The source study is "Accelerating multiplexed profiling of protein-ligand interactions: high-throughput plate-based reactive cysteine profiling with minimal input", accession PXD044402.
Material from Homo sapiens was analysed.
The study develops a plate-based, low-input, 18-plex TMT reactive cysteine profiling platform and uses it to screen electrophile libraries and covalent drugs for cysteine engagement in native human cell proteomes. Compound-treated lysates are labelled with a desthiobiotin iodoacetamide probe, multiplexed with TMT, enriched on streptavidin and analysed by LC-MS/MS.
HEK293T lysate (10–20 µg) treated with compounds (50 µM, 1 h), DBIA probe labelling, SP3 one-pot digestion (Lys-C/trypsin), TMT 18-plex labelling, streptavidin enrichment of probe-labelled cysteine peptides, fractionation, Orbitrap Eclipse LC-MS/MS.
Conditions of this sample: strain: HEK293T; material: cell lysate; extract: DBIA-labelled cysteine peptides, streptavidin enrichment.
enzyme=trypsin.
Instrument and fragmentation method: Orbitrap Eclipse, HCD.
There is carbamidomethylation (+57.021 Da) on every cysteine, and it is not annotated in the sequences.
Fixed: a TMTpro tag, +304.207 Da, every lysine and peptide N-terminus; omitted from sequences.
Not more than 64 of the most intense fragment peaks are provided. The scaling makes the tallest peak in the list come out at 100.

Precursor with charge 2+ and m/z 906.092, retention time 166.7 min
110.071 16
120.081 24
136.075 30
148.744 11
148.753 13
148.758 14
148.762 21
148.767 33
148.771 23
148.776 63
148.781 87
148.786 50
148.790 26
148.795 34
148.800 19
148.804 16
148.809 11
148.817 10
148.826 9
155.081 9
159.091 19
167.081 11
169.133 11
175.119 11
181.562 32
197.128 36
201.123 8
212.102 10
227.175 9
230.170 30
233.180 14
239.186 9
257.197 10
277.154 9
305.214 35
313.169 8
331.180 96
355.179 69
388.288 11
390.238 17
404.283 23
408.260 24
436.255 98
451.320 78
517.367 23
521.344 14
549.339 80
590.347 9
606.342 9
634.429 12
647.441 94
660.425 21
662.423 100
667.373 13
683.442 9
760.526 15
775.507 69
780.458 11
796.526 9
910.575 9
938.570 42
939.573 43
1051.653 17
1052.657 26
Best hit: MILIYLLPVK, probability 99%
Modifications: only the fixed ones | Calculated monoisotopic mass: 1810.1651 Da | Bond coverage: 8 of 9 | Protein's organism: Homo sapiens | Residues whose order the peaks leave open: P8-V9
Peaks accounted for: 451.320 is y1, 647.441 is y3, 760.526 is y4, 436.255 is b1, 549.339 is b2, 662.423 is b3, 775.507 is b4, 938.570 is b5, 1051.653 is b6, 408.260 is a1, 521.344 is a2, 634.429 is a3, 910.575 is a5, 390.238 is int. LIY, 136.075 is imm. Y, 305.214 is tag ion, 939.573 is b5 isotope